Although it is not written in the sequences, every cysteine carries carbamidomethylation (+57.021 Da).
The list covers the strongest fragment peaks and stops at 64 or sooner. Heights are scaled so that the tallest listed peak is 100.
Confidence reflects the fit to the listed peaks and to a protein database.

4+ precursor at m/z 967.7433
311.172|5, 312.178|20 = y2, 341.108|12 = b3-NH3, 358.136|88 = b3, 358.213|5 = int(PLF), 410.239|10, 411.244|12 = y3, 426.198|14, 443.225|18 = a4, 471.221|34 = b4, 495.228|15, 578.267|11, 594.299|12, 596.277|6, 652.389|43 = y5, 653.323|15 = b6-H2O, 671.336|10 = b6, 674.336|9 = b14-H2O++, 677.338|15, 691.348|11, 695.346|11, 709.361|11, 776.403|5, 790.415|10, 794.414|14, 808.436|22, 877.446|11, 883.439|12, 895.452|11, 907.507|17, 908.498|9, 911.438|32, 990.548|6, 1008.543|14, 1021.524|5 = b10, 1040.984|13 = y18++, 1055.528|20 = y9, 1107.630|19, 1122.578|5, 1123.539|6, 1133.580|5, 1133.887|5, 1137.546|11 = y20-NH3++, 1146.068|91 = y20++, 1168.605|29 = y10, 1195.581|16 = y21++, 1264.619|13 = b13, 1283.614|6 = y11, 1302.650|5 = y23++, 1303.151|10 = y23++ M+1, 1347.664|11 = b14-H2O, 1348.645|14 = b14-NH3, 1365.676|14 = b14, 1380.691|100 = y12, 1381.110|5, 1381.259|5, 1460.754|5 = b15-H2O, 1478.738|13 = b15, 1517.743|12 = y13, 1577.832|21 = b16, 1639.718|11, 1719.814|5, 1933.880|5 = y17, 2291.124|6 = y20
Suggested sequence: NENITVVGGHSGVTIVPLFSQSNHPDLSSNDQLVHR
Match confidence: secure
Modifications: none
Calculated mass: 3866.9300 Da
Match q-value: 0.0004
Protein: Malate dehydrogenase (SMACR_08400, A0A8S8ZBS2)
Residues: 186-221
Species: Sordaria macrospora
Order not fixed by the main ion series: N1-N3, T5-V6, V7-H10, S11-V13, P17-L18, S20-N23, S28-D31, Q32-L33, H35-R36

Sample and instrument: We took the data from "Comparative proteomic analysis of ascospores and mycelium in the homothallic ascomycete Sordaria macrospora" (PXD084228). The biological material was derived from Sordaria macrospora. Sample details: genotype: wild type; medium: SWG medium. The protease used was trypsin. The instrument was Q Exactive HF, and the fragmentation method was HCD.